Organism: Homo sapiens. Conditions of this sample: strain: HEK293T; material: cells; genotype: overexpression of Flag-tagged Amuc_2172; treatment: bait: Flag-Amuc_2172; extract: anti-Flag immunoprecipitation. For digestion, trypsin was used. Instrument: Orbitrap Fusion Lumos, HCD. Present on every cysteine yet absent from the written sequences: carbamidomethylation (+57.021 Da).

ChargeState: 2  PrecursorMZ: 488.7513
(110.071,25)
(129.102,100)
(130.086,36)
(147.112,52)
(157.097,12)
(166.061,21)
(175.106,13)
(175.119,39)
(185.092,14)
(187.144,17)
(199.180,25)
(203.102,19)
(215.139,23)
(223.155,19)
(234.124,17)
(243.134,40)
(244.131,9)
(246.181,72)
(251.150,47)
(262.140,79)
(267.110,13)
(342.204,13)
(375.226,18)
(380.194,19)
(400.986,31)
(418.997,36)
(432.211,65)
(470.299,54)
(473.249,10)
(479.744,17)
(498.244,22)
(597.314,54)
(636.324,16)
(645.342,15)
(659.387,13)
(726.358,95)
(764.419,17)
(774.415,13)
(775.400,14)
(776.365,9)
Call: LHEVGHER
Confidence: 0.99
Not ruled out: none
Explained intensity: 33%; Bond coverage: 5 of 7; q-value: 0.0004; Protein match: Liprin-alpha-1 (PPFIA1, Q13136); Location: 68-75; Organism: Homo sapiens; Observed mass: 975.488 Da
Identified fragments: 110.071 (imm(H)) | 175.119 (y1) | 223.155 (a2) | 251.150 (b2) | 380.194 (b3) | 432.211 (y7 2+) | 479.744 (p-H2O 2+) | 498.244 (y4) | 597.314 (y5) | 726.358 (y6)